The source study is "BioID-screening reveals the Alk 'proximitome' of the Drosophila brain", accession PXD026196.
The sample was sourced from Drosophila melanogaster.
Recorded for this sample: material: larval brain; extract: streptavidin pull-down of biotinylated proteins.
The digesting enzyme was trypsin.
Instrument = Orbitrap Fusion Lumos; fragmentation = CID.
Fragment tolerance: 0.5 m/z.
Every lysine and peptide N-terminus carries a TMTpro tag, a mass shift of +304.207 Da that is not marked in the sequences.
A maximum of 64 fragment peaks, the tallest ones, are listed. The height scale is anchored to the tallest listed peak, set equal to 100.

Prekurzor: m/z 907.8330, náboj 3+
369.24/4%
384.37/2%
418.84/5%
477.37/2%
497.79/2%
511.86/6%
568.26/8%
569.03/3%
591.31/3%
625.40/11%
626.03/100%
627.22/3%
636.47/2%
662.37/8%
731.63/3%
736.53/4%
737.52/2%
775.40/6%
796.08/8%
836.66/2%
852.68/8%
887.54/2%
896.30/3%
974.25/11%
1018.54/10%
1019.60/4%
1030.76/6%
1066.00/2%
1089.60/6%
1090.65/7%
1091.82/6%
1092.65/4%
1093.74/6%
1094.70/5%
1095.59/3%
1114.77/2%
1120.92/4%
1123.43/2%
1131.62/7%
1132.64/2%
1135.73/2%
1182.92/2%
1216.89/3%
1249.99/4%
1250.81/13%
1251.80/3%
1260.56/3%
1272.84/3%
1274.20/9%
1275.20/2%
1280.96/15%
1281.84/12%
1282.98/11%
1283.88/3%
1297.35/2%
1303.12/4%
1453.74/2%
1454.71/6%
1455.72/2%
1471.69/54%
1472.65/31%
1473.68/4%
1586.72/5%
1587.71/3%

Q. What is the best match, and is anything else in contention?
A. {"KVWLDPNEINEIANTNSR": "99%"}

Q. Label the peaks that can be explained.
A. {"b2^2": 418.84, "y4": 477.37, "b3^2": 511.86, "y5": 591.31, "b5^2": 626.03, "y6": 662.37, "b7^2": 731.63, "y13^2": 736.53, "y7": 775.40, "b8^2": 796.08, "b2": 836.66, "b9^2": 852.68, "b11^2": 974.25, "y9": 1018.54, "y9+i": 1019.60, "b12^2": 1030.76, "y10": 1131.62, "y10+i": 1132.64, "b4": 1135.73, "b5": 1250.81, "b5+i": 1251.80, "y11": 1260.56, "b17^2": 1274.20, "y13-H2O": 1453.74, "y13-NH3": 1454.71, "y13-NH3+i": 1455.72, "y13": 1471.69, "y13+i": 1472.65, "y14": 1586.72, "y14+i": 1587.71}